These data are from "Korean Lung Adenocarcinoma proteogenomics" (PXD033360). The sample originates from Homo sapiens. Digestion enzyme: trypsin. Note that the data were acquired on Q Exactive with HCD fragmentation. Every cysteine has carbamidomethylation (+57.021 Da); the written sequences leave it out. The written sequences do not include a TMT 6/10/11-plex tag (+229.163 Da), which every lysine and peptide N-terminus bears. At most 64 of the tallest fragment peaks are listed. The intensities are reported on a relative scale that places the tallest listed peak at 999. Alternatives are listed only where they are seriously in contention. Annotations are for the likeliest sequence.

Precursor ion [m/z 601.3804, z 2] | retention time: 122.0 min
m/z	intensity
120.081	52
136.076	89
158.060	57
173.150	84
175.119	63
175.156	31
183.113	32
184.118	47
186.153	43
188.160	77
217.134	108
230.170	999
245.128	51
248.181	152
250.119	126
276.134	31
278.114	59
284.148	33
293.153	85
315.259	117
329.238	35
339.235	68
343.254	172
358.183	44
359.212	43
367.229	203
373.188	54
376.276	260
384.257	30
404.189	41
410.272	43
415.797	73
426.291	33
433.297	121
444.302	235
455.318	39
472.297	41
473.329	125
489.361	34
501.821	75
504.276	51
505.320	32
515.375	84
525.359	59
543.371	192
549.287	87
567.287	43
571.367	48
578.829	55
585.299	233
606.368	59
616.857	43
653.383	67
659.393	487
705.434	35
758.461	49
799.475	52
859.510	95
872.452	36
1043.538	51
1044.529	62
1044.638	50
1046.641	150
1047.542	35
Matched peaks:
376.28  y1 +K
433.30  y2 +G
659.39  y4 +PE
758.46  y5 +V
859.51  y6 +T
343.25  b1 +I
444.30  b2 +T
543.37  b3 +V
426.29  b2-H2O
525.36  b3-H2O
315.26  a1
515.38  a3
230.17  whole tag
Proposed peptide: ITVPEGK - 95%
Modifications: only the fixed ones
Molecular formula: C49[13C]8H98N10[15N]2O15
Calculated mass: 1200.7484 Da
Error: -1.8 ppm
Share of listed intensity explained: 46%
Cleavages seen: 5 of 6
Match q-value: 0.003
Protein match: Procollagen C-endopeptidase enhancer 2 (PCOLCE2, Q9UKZ9)
Position in protein: 63-69
Protein's organism: Homo sapiens
Neutral mass: 1200.746 Da
Stretches of unproven order: P4-E5